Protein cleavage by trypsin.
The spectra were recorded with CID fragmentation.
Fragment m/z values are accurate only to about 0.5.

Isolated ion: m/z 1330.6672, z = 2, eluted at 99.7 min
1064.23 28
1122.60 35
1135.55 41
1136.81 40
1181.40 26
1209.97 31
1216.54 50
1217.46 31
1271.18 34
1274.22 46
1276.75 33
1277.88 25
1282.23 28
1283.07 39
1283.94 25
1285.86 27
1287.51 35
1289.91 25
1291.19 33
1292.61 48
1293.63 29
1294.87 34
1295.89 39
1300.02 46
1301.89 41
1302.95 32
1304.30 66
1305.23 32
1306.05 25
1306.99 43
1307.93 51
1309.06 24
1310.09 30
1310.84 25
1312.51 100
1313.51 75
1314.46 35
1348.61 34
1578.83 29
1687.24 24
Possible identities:
1. DLPWGALDDVVMGGVSQSTFIIDPK: 60%
2. something unlisted: 40%
Measured neutral mass: 2659.320 Da
Peak identities: 1064.23 [b10-H2O], 1135.55 [y10], 1181.40 [b11], 1312.51 [b12], 1313.51 [b12 isotope], 1348.61 [y13], 1578.83 [y15]